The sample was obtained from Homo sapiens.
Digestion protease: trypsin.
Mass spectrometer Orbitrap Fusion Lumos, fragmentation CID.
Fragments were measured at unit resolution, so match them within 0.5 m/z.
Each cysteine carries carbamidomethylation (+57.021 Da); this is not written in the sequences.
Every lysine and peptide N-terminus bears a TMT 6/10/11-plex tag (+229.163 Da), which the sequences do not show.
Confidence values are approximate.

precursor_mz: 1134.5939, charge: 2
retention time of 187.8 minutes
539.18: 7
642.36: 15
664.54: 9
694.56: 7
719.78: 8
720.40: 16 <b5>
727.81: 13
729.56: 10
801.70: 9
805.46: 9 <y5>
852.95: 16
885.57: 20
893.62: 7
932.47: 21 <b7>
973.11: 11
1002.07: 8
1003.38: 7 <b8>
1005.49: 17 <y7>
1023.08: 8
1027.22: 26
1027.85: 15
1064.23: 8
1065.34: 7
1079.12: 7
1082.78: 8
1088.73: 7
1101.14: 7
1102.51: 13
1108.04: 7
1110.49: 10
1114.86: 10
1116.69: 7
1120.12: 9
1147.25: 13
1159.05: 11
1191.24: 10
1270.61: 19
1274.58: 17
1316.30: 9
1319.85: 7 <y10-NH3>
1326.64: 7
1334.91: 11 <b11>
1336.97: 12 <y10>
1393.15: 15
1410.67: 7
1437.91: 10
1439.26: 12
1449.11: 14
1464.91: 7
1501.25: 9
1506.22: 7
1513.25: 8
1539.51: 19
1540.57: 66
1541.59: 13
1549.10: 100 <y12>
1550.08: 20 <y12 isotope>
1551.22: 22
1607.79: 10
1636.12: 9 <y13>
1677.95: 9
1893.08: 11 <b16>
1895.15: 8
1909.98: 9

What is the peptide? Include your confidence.
QGSMSPDAFLAEANLMK
Probability correct: 99%

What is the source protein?
Tyrosine-protein kinase Lck (LCK, P06239), residues 277 to 293.

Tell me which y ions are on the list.
y5, y7, y10, y12 and y13.

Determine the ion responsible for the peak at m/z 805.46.
The peak at m/z 805.46 is assigned to y5, which represents the last 5 residues (ANLMK), charge 1+.

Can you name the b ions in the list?
b5, b7, b8, b11 and b16.